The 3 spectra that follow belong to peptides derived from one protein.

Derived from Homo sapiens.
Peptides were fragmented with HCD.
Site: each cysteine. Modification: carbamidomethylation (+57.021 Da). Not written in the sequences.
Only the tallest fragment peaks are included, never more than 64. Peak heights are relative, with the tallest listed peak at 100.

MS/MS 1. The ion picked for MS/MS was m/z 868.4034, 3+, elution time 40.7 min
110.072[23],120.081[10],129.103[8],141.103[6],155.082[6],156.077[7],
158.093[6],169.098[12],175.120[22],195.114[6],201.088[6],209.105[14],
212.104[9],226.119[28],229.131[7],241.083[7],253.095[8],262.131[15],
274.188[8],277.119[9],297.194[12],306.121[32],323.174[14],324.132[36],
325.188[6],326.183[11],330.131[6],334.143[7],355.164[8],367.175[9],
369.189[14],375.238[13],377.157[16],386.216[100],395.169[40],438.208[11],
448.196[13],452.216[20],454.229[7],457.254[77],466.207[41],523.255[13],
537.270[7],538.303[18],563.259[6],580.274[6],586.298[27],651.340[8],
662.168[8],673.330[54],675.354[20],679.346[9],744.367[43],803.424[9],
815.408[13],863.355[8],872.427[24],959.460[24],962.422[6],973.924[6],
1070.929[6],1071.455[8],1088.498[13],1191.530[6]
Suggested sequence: FEGAEEEAVQTPAGVESGAASEAPGGR, 0.99
Assigned peaks: 120.081 immonium F; 141.103 int PA-CO; 155.082 int PG; 158.093 y1-NH3; 169.098 int PA; 175.120 y1; 201.088 int AE; 212.104 int PGG; 226.119 int PAG; 229.131 y5²⁺; 277.119 b2; 325.188 int PAGV; 330.131 int AEE; 334.143 b3; 355.164 int EAPG; 369.189 y4-NH3; 386.216 y4; 454.229 int PAGVE; 457.254 y5; 586.298 y6; 673.330 y7; 744.367 y8; 815.408 y9; 872.427 y10; 959.460 y11; 962.422 b9; 1088.498 y12; 1191.530 b11

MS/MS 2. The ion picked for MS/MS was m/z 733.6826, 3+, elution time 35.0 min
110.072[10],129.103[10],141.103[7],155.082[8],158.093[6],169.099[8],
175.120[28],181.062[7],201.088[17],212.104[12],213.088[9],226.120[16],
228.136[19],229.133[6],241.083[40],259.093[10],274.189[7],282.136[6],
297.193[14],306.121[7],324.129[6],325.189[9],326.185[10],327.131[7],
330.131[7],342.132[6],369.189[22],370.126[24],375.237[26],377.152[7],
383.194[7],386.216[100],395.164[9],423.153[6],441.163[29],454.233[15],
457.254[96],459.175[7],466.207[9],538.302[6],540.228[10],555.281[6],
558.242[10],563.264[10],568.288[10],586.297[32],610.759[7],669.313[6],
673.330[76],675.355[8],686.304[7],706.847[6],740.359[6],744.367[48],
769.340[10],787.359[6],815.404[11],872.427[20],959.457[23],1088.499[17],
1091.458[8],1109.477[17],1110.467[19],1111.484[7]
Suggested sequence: EEEAVQTPAGVESGAASEAPGGR, 0.99
Assigned peaks: 141.103 int PA-CO; 155.082 int PG; 158.093 y1-NH3; 169.099 int PA; 175.120 y1; 201.088 int EA; 212.104 int PGG; 226.120 int PAG; 228.136 int VQ; 229.133 y5²⁺; 241.083 b2-H2O; 259.093 b2; 325.189 int PAGV; 330.131 int EEA; 369.189 y4-NH3; 370.126 b3-H2O; 386.216 y4; 441.163 b4-H2O; 454.233 int PAGVE; 457.254 y5; 459.175 b4; 540.228 b5-H2O; 558.242 b5; 568.288 y6-H2O; 586.297 y6; 673.330 y7; 686.304 b6; 706.847 y16²⁺; 744.367 y8; 769.340 b7-H2O; 787.359 b7; 815.404 y9; 872.427 y10; 959.457 y11; 1088.499 y12

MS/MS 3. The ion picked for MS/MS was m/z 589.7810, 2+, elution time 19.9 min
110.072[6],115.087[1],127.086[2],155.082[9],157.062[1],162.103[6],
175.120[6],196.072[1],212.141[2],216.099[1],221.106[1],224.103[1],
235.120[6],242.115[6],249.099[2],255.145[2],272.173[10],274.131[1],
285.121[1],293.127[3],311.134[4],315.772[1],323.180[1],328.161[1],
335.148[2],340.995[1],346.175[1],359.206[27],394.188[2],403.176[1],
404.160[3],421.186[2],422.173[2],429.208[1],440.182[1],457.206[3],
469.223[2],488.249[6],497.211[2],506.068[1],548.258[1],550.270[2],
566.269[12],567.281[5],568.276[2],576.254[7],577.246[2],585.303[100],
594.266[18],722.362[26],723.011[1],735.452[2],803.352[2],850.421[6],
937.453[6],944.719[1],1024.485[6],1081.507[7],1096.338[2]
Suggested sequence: PGSSQHPESPR, 0.99
Assigned peaks: 110.072 immonium H; 127.086 a2; 155.082 b2; 175.120 y1; 216.099 int SQ; 224.103 b3-H2O; 235.120 int HP; 242.115 b3; 255.145 y2-NH3; 272.173 y2; 311.134 b4-H2O; 359.206 y3; 429.208 a5; 440.182 b5-NH3; 457.206 b5; 488.249 y4; 566.269 a6; 568.276 y5-NH3; 576.254 b6-H2O; 585.303 y5; 594.266 b6; 722.362 y6; 850.421 y7; 937.453 y8; 1024.485 y9; 1081.507 y10

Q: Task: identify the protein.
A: LBH domain-containing protein 1 (LBHD1, Q9BQE6).

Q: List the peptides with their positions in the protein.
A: PGSSQHPESPR (19-29), FEGAEEEAVQTPAGVESGAASEAPGGR (204-230), EEEAVQTPAGVESGAASEAPGGR (208-230).

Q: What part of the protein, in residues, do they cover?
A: Coverage: 38 of 289 residues, 13%.